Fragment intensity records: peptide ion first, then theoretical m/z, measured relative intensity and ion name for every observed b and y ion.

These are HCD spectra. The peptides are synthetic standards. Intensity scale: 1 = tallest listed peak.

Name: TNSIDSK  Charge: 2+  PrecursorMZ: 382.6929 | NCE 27
147.1128,0.17 y(1)
216.0979,0.39 b(2)
234.1448,0.86 y(2)
303.1299,0.07 b(3)
349.1718,0.55 y(3)
462.2558,0.15 y(4)
549.2878,1.00 y(5)
663.3308,0.35 y(6)

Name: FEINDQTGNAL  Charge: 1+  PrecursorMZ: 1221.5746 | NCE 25
277.1183,0.09 b(2)
317.1819,0.01 y(3)
374.2034,0.01 y(4)
390.2024,0.06 b(3)
475.2511,0.10 y(5)
504.2453,0.09 b(4)
603.3097,0.18 y(6)
619.2722,0.20 b(5)
718.3366,0.09 y(7)
747.3308,0.33 b(6)
832.3795,0.14 y(8)
848.3785,0.35 b(7)
905.4000,0.13 b(8)
945.4636,0.13 y(9)
1019.4429,0.27 b(9)
1090.4800,1.00 b(10)

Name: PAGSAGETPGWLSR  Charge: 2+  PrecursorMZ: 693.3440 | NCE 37
169.0972,0.65 b(2)
175.1190,0.23 y(1)
226.1186,0.57 b(3)
262.1510,0.14 y(2)
313.1506,0.29 b(4)
375.2350,0.14 y(3)
384.1878,0.07 b(5)
441.2092,0.03 b(6)
537.2723,0.03 y(10)++
561.3143,0.06 y(4)
570.2518,0.05 b(7)
618.3358,0.10 y(5)
671.2995,0.03 b(8)
715.3886,1.00 y(6)
816.4363,0.58 y(7)
945.4789,0.19 y(8)
1002.5003,0.83 y(9)
1073.5375,0.44 y(10)
1160.5695,0.23 y(11)
1217.5909,0.76 y(12)
1288.6281,0.59 y(13)

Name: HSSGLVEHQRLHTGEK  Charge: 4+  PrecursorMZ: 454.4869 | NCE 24
147.1128,0.27 y(1)
225.0982,0.15 b(2)
369.1517,0.12 b(4)
369.2002,0.29 y(9)+++
412.2144,0.09 y(10)+++
420.7379,0.07 y(7)++
424.2065,0.06 b(8)++
434.2245,0.14 y(4)
445.2372,0.23 y(11)+++
461.2410,0.11 b(12)+++
482.2358,0.67 b(5)
482.9319,0.07 y(12)+++
484.7672,0.38 y(8)++
501.9391,0.08 y(13)+++
513.9307,0.07 b(14)+++
530.9498,0.35 y(14)+++
553.2967,0.83 y(9)++
556.9449,1.00 b(15)+++
559.9604,0.60 y(15)+++
566.2863,0.09 b(10)++
571.2834,0.11 y(5)
581.3042,0.41 b(6)
617.8180,0.75 y(10)++
667.3522,0.28 y(11)++
710.3468,0.13 b(7)
752.4050,0.07 y(13)++

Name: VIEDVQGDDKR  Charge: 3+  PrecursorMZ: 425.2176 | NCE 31
175.1190,0.60 y(1)
213.1598,0.26 b(2)
303.2139,0.90 y(2)
359.6776,0.15 y(6)++
409.2118,0.41 y(7)++
418.2408,0.19 y(3)
466.7253,0.36 y(8)++
531.2465,0.83 y(9)++
533.2678,0.16 y(4)
587.7886,0.43 y(10)++
590.2892,1.00 y(5)
718.3478,0.79 y(6)
817.4163,0.13 y(7)
932.4432,0.25 y(8)

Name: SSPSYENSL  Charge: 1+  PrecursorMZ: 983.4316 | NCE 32
175.0713,0.04 b(2)
219.1339,0.11 y(2)
272.1241,0.09 b(3)
333.1768,0.15 y(3)
359.1561,0.14 b(4)
462.2195,0.06 y(4)
522.2195,0.05 b(5)
625.2828,0.08 y(5)
651.2620,0.15 b(6)
765.3050,0.04 b(7)
809.3676,1.00 y(7)
852.3370,0.05 b(8)

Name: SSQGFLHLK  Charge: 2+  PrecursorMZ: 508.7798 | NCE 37
147.1128,0.58 y(1)
175.0713,0.42 b(2)
255.6736,0.02 y(4)++
260.1969,0.52 y(2)
303.1299,0.03 b(3)
329.2078,0.03 y(5)++
357.7185,0.03 y(6)++
360.1514,0.05 b(4)
397.2558,0.90 y(3)
465.2638,0.02 y(8)++
507.2198,0.02 b(5)
510.3398,0.38 y(4)
657.4083,0.19 y(5)
714.4297,1.00 y(6)
842.4883,0.09 y(7)
929.5203,0.03 y(8)

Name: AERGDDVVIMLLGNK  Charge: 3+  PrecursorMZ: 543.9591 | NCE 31
147.1128,0.07 y(1)
201.0870,0.01 b(2)
216.1343,0.01 y(4)++
261.1557,0.08 y(2)
272.6763,0.01 y(5)++
318.1772,0.39 y(3)
322.6353,0.04 b(6)++
338.1965,0.04 y(6)++
357.1881,0.02 b(3)
372.1696,0.05 b(7)++
394.7386,0.06 y(7)++
421.7038,0.07 b(8)++
431.2613,0.37 y(4)
444.2728,0.01 y(8)++
478.2458,0.08 b(9)++
529.2365,0.02 b(5)
544.3453,0.78 y(5)
644.2634,0.51 b(6)
675.3858,0.69 y(6)
743.3318,1.00 b(7)
788.4698,0.57 y(7)
842.4003,0.82 b(8)
887.5383,0.10 y(8)
955.4843,0.26 b(9)
1086.5248,0.09 b(10)
1199.6089,0.02 b(11)

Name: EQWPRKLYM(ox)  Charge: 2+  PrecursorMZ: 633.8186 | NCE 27
166.0532,0.42 y(1)
258.1085,0.68 b(2)
329.1166,0.34 y(2)
412.2284,0.08 y(6)++
442.2006,0.05 y(3)
444.1878,0.11 b(3)
469.7640,0.06 b(7)++
505.2680,0.51 y(7)++
551.2957,0.20 b(8)++
569.2973,0.30 y(8)++
570.2956,0.05 y(4)
726.3967,0.07 y(5)
823.4495,1.00 y(6)
825.4366,0.11 b(6)
938.5207,0.28 b(7)
1009.5288,0.56 y(7)
1101.5840,0.24 b(8)

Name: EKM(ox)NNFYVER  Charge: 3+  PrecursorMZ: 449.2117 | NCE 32
175.1190,0.43 y(1)
202.1186,0.02 y(3)++
258.1448,0.01 b(2)
283.6503,0.02 y(4)++
304.1616,0.28 y(2)
390.6709,0.01 b(6)++
403.2299,0.95 y(3)
405.1802,0.01 b(3)
519.2231,0.02 b(4)
566.2933,1.00 y(4)
633.2661,0.05 b(5)
713.3617,0.12 y(5)
780.3345,0.04 b(6)
943.3978,0.01 b(7)

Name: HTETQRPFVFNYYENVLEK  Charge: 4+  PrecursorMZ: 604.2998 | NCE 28
147.1128,0.11 y(1)
239.1139,0.03 b(2)
276.1554,0.07 y(2)
299.1350,0.03 b(5)++
389.2395,0.13 y(3)
447.7320,0.09 y(7)++
488.3079,0.05 y(4)
499.2462,0.12 b(8)++
507.5809,0.02 b(12)+++
529.2637,0.04 y(8)++
548.7803,0.60 b(9)++
602.3508,0.16 y(5)
622.3146,0.36 b(10)++
679.3360,1.00 b(11)++
731.3934,0.56 y(6)
753.3638,0.05 b(6)
760.8677,0.35 b(12)++
894.4567,0.32 y(7)
1057.5200,0.07 y(8)